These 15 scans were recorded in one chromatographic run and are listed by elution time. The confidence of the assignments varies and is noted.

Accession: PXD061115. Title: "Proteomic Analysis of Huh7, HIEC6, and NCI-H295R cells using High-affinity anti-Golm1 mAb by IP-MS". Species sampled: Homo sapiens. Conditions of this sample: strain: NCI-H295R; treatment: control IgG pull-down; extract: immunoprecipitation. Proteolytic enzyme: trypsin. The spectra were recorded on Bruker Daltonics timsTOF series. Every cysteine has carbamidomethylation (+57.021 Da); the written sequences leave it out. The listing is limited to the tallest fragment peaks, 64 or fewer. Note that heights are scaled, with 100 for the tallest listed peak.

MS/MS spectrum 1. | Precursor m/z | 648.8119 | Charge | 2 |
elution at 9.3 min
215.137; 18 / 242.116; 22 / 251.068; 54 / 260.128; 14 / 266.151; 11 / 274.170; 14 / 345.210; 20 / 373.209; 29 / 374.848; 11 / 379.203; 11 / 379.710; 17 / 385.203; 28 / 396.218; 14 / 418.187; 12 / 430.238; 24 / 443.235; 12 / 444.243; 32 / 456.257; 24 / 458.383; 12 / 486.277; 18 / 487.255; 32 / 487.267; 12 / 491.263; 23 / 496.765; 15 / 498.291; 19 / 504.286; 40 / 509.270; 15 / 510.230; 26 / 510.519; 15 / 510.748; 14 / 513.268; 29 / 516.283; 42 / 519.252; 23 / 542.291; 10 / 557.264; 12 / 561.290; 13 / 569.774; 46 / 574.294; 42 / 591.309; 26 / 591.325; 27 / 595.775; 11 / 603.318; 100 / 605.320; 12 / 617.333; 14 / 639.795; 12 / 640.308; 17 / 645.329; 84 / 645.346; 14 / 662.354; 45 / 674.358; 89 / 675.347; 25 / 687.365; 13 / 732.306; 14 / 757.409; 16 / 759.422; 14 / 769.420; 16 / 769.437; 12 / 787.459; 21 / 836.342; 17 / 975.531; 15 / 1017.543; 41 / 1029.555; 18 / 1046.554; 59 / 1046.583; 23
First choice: unknown

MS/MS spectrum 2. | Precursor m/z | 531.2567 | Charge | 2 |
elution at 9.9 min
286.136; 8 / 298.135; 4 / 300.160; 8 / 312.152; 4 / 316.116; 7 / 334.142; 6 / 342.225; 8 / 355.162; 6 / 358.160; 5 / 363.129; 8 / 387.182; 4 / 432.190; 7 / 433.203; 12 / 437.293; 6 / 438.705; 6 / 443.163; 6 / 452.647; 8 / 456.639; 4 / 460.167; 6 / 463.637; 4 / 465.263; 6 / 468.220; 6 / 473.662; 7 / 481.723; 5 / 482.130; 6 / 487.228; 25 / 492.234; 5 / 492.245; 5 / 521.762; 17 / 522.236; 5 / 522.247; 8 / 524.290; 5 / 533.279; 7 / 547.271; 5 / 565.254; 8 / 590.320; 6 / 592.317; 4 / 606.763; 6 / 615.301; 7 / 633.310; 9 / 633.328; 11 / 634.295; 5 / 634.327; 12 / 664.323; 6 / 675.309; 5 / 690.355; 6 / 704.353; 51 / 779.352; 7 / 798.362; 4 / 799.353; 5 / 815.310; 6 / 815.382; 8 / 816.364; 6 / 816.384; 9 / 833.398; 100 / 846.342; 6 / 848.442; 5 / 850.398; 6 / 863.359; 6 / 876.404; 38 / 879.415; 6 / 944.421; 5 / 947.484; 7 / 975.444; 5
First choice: VEEATVEER - probable
Peak assignments: b3 = 358.160, y3 = 433.203, y8 2+ = 481.723, precursor-H2O 2+ = 522.247, y6 = 704.353, y7-H2O = 815.382, y7-NH3 = 816.364, y7 = 833.398, y8-H2O = 944.421

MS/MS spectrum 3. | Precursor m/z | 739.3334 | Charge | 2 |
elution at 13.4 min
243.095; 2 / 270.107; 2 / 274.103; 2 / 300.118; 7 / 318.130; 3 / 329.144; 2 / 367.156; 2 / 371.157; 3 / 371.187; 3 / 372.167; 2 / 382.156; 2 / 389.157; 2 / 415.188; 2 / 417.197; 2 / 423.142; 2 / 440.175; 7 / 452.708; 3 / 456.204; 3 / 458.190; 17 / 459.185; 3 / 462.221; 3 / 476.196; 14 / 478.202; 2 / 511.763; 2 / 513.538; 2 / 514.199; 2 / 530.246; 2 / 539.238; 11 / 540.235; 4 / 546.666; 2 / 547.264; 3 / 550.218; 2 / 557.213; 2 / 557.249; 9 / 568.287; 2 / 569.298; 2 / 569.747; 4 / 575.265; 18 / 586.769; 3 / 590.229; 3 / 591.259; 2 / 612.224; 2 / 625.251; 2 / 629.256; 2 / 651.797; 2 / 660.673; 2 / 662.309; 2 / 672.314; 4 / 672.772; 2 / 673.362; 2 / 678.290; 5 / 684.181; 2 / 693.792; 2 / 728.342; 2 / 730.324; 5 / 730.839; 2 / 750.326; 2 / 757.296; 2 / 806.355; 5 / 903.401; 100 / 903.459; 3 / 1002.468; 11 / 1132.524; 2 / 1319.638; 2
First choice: SASTEVPGASEDAEK - probable
Peak assignments: int(STE-H2O) = 300.118, int(STE) = 318.130, b4-H2O = 329.144, int(STEV) = 417.197, b5-H2O = 458.190, y4 = 462.221, b5 = 476.196, b6-H2O = 557.249, b6 = 575.265, y5 = 591.259, b7 = 672.314, y6 = 678.290, precursor-H2O 2+ = 730.324, y8 = 806.355, y9 = 903.401, y10 = 1002.468

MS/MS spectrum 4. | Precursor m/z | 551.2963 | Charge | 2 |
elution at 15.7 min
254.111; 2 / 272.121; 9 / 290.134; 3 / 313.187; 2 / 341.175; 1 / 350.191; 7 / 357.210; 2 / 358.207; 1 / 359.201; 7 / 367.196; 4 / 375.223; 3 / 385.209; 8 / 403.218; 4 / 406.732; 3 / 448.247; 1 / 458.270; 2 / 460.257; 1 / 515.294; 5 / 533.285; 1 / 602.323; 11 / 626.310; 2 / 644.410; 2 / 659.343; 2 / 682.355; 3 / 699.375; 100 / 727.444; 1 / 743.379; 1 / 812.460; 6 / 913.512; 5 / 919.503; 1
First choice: LSINESVPSR - possible
Peak assignments: y3 = 359.201, y4 = 458.270, b6-H2O = 626.310, b7 = 743.379

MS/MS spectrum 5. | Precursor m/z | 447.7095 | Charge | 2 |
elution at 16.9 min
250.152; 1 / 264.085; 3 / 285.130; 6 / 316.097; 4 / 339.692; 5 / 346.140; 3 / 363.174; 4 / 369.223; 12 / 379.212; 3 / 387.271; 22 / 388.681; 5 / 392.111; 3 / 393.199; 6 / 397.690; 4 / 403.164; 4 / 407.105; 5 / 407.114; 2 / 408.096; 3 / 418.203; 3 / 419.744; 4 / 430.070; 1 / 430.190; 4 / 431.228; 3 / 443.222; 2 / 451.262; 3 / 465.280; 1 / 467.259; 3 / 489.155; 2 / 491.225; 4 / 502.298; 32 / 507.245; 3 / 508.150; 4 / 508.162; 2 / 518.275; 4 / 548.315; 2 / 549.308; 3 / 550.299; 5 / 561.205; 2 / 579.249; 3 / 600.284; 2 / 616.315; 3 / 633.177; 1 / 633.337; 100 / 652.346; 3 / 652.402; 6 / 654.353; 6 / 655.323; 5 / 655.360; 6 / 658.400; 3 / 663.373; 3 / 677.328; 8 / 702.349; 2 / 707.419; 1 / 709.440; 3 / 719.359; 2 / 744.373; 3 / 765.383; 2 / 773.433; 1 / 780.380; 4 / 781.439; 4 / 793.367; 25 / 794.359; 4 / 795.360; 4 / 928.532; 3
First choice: TCMDVLR - probable
Peak assignments: int(MDV) = 346.140, y3 = 387.271, y6-NH3 2+ = 388.681, int(CMD) = 407.105, y4 = 502.298, b4 = 508.150, y5-NH3 = 616.315, y5 = 633.337, y6 = 793.367

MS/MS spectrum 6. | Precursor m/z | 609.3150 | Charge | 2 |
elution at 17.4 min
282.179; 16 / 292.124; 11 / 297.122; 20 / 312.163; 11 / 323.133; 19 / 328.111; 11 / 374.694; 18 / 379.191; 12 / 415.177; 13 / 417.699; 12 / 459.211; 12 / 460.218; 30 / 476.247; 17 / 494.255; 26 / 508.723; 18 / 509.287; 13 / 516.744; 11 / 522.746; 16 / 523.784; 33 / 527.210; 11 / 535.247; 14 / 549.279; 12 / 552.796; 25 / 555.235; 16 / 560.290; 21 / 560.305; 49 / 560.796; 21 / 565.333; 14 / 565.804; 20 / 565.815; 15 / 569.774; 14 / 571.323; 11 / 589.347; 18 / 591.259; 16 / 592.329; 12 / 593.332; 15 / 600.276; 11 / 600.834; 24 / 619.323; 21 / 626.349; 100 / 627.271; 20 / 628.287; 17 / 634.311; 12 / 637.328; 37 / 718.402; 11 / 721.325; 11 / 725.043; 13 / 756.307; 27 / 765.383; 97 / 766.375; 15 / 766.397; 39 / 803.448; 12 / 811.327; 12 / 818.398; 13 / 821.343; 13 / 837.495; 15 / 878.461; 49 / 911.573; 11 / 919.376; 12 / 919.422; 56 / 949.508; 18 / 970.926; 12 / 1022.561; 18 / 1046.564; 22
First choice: NGPALQEAYVR - probable
Peak assignments: int(PAL) = 282.179, b4-NH3 = 323.133, y9 2+ = 523.784, y5-H2O = 619.323, y5 = 637.328, y6 = 765.383, y7 = 878.461, y8 = 949.508, y9 = 1046.564

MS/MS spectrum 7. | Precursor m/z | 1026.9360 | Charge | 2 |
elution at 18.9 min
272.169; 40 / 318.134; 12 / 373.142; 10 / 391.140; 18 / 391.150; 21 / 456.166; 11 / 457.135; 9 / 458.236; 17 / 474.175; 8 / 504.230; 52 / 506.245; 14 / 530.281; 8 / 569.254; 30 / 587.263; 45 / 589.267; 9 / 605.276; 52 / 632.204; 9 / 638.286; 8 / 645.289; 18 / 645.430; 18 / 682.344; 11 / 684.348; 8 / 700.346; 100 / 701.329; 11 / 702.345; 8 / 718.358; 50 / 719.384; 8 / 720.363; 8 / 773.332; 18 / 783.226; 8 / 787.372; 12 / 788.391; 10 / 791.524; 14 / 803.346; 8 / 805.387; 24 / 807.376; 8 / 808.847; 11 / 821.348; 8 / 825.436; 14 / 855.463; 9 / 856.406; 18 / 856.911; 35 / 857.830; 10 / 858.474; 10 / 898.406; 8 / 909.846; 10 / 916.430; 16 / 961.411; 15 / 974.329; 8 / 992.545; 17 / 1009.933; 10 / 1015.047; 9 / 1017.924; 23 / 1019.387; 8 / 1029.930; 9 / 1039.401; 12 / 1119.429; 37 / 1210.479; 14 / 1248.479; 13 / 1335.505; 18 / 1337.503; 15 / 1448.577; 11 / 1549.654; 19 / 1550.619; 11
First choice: SSSEITLSECDAEDAGEPR - confident
Peak assignments: y2 = 272.169, b4-H2O = 373.142, b4 = 391.150, y4 = 458.236, b5 = 504.230, b6-H2O = 587.263, b6 = 605.276, b7-H2O = 700.346, b7 = 718.358, y7 = 773.332, b8-H2O = 787.372, b8 = 805.387, b9-H2O = 916.430, precursor-H2O 2+ = 1017.924, y10 = 1119.429, y11 = 1248.479, y12 = 1335.505, y13 = 1448.577, y14 = 1549.654

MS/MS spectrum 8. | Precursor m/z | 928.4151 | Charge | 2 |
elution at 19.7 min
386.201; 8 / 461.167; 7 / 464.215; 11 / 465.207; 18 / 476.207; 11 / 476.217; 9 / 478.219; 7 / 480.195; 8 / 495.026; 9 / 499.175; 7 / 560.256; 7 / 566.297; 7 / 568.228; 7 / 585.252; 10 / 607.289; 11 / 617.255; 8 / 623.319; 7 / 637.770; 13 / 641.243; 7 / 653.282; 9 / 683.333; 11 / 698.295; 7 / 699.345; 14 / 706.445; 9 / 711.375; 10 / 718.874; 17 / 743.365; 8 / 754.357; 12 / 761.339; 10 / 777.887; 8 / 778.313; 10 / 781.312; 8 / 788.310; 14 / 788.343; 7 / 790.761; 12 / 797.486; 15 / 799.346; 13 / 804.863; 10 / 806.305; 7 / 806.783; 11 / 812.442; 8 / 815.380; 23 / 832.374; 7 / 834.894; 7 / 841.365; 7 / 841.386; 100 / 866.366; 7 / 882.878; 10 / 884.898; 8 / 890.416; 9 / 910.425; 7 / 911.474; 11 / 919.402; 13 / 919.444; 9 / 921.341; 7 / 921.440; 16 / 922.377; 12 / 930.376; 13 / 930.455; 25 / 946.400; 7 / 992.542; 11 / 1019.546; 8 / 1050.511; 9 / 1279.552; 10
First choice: SSPGFTNDDTASIVSSDR - probable
Peak assignments: y4 = 464.215, b5 = 476.217, b8-H2O = 788.310, y16-H2O 2+ = 832.374, y16 2+ = 841.386, y17 2+ = 884.898, precursor-H2O 2+ = 919.402, b9 = 921.341, y10 = 1050.511, y12 = 1279.552

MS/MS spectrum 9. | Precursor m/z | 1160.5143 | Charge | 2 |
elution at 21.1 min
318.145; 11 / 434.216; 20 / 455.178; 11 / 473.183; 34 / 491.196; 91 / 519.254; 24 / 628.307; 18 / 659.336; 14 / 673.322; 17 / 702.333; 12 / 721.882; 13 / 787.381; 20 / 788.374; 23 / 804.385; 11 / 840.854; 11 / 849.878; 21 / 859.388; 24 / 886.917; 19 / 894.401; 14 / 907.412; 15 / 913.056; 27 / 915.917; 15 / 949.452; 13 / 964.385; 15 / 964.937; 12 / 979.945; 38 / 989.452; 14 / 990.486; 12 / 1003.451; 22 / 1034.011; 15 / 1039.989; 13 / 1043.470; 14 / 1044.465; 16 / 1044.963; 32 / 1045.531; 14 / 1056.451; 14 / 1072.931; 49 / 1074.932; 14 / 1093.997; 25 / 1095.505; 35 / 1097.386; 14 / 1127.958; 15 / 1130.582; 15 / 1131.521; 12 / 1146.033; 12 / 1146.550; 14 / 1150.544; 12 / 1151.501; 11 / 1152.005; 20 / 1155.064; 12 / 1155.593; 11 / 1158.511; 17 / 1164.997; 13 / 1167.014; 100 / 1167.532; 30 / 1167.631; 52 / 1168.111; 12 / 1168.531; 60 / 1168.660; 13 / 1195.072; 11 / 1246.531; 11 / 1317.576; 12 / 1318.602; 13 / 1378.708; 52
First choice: LYQGGPGGGSGGGGSGASGGPTIEEVD - probable
Peak assignments: y4-H2O = 473.183, y4 = 491.196, b5 = 519.254, b7 = 673.322, b9 = 787.381, y8 = 859.388, y10 = 1003.451, y12 = 1131.521, precursor-H2O 2+ = 1151.501, precursor-NH3 2+ = 1152.005, b16 = 1246.531, b17 = 1317.576

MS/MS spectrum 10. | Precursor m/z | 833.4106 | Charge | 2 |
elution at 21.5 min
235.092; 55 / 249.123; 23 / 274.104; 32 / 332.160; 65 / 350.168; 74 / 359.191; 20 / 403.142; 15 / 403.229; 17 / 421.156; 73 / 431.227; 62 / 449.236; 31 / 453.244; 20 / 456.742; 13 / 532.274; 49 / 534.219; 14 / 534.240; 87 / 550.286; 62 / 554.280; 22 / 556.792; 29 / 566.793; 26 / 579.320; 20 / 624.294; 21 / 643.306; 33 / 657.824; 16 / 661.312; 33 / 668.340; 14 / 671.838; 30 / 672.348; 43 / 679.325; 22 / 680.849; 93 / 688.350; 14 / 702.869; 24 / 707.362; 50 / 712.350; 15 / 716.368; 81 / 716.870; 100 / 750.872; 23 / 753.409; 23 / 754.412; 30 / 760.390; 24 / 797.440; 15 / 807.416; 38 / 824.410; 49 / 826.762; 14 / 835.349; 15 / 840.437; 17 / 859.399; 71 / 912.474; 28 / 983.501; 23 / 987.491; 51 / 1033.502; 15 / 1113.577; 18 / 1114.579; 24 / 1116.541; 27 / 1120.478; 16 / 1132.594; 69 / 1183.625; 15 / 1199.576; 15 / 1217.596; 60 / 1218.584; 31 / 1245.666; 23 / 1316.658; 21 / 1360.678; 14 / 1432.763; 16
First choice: no reliable match

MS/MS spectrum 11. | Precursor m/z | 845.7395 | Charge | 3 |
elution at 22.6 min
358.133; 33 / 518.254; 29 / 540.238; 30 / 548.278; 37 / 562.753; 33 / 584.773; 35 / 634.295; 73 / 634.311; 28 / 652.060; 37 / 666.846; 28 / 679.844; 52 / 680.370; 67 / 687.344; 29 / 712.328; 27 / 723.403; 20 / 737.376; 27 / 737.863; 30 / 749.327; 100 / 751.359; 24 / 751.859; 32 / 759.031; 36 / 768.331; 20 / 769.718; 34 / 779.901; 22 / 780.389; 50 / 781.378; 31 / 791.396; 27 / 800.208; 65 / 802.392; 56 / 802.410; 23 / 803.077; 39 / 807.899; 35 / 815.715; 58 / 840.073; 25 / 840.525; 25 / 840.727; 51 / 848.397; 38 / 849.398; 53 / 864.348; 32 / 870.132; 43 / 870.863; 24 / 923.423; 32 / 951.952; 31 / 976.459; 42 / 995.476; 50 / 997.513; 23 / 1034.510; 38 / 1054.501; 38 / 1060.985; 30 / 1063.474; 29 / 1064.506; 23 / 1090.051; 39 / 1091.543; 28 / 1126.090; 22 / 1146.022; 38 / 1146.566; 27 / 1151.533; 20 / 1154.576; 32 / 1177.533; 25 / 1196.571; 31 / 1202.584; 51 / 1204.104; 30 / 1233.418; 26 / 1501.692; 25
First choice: MPEANQLHLPNLNSQVDSPSSEK - probable
Peak assignments: int(PEANQ) = 540.238, y6 = 634.311, b12 2+ = 679.844, y7 = 749.327, y14 2+ = 751.359, y14 2+ M+1 = 751.859, b14 2+ = 780.389, y15 2+ = 807.899, precursor-NH3 3+ = 840.073, y8 = 848.397, y9 = 976.459, b9 = 1034.510, y10 = 1063.474, y11 = 1177.533, y22 2+ = 1202.584, y14 = 1501.692

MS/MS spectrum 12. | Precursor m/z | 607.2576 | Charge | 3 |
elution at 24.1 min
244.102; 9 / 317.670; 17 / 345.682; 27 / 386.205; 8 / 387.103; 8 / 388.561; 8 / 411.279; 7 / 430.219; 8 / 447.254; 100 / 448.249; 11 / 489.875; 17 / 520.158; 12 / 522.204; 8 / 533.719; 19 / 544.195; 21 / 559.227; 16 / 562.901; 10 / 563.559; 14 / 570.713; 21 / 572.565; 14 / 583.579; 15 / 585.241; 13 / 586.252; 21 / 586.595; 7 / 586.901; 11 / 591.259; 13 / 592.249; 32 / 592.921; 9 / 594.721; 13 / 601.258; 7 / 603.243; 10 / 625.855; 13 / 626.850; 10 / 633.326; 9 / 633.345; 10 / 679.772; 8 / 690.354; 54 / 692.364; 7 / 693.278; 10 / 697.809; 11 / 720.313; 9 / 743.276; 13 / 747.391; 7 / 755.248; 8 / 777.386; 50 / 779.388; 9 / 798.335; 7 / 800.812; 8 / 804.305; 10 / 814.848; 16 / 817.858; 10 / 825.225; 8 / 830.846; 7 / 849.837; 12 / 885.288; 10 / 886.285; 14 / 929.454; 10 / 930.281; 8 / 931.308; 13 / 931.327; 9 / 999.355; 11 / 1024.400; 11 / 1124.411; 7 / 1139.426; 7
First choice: no reliable match

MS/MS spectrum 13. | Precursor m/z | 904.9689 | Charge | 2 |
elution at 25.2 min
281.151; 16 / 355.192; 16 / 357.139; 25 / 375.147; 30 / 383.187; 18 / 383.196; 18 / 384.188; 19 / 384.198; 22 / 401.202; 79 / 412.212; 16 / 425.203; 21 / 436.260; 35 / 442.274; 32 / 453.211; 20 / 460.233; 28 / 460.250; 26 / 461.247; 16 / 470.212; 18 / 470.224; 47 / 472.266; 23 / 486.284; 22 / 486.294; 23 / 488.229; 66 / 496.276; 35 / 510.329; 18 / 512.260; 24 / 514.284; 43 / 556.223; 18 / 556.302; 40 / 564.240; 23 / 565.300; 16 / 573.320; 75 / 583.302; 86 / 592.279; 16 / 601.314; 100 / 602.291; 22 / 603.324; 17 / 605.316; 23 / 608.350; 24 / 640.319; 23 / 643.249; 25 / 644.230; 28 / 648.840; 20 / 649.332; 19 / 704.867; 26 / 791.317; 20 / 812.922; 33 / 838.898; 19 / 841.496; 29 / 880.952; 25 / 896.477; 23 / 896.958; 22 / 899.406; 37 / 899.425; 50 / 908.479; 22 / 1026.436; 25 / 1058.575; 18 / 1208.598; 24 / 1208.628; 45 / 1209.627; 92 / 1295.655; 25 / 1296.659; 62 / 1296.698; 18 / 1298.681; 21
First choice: GETLLSPLVMCGPHGLK - probable
Peak assignments: b4-H2O = 383.196, b4 = 401.202, a5 = 486.294, b5-H2O = 496.276, b5 = 514.284, y10 2+ = 556.302, a6 = 573.320, b6-H2O = 583.302, b6 = 601.314, y6 = 608.350, y13 2+ = 704.867, precursor-NH3 2+ = 896.477, y8 = 899.425, y11 = 1208.628, y12 = 1295.655

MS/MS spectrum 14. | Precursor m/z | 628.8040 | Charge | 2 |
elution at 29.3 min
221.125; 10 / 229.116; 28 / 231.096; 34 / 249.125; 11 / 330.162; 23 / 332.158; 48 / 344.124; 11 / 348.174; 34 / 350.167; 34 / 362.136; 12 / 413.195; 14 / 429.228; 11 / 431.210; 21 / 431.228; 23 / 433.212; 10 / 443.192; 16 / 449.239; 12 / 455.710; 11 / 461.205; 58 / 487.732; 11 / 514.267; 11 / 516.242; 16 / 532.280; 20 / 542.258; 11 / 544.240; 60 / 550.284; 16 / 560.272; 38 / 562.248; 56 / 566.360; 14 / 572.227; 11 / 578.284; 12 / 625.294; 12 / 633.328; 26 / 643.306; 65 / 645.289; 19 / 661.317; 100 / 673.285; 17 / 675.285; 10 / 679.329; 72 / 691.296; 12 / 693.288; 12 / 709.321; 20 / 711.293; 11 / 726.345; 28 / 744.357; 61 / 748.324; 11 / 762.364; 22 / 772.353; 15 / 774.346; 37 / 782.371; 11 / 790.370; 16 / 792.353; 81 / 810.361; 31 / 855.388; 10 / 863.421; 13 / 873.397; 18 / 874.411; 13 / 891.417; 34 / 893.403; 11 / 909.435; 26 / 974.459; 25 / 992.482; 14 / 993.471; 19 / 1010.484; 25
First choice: unidentified

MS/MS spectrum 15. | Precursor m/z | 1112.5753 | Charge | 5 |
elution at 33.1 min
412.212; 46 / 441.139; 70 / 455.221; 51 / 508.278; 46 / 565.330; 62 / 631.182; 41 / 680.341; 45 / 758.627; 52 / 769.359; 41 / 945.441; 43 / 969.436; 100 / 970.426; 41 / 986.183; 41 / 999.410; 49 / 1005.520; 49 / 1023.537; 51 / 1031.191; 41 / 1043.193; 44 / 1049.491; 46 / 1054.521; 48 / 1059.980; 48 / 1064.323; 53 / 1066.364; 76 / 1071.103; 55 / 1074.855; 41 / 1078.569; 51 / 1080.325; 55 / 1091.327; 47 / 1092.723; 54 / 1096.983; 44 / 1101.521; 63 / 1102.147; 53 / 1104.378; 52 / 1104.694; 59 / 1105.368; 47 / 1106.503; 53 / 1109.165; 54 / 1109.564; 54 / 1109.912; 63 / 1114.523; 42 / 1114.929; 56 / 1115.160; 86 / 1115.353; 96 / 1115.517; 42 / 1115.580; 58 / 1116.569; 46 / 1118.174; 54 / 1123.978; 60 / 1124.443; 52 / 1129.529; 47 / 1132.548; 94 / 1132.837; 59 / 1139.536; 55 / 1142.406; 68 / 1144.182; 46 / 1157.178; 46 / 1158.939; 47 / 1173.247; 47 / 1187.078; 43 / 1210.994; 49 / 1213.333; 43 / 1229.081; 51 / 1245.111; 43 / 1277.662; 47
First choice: not identified